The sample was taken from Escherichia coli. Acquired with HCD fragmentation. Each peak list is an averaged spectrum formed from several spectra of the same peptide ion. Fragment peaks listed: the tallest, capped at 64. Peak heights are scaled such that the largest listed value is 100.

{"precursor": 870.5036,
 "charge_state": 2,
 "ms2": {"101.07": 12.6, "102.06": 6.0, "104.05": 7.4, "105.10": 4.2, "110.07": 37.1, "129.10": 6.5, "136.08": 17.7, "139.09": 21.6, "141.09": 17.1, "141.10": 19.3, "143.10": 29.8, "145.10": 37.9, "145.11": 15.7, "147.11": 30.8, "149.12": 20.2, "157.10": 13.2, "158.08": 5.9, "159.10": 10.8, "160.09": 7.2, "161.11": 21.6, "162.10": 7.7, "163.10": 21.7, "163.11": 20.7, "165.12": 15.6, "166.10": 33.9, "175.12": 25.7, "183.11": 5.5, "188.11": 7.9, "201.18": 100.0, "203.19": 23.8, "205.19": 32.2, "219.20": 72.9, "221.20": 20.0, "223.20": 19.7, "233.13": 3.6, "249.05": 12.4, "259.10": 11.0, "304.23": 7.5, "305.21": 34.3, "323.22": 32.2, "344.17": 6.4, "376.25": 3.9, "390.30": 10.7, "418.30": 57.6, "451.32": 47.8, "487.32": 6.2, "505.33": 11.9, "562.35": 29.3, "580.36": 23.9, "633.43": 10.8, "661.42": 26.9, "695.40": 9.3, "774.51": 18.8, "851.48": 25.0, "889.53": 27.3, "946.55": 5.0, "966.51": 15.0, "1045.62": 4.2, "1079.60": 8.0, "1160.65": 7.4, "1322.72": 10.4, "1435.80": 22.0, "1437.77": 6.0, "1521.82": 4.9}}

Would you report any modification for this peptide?
Yes, it bears an iTRAQ 8-plex tag on the N-terminus, deamidation on N6 and an iTRAQ 8-plex tag on K11.

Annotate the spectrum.
451.32 y(1)
580.36 y(2)
695.40 y(3)
851.48 y(5)
966.51 y(6)
1079.60 y(7)
1322.72 y(10)
418.30 b(1)
505.33 b(2)
562.35 b(3)
661.42 b(4)
774.51 b(5)
889.53 b(6)
946.55 b(7)
1045.62 b(8)
1160.65 b(9)
487.32 b(2)-H2O
390.30 a(1)
633.43 a(4)
102.06 imm(E)
305.21 intact tag

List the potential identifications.
#1 (+304.21)-LSGVLN(+0.98)GVDEK(+304.21) (confidence 99%)

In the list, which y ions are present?
y1, y2, y3, y5, y6, y7 and y10.

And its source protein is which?
Glycogen synthase (glgA, P0A6U8), residues 241 to 251.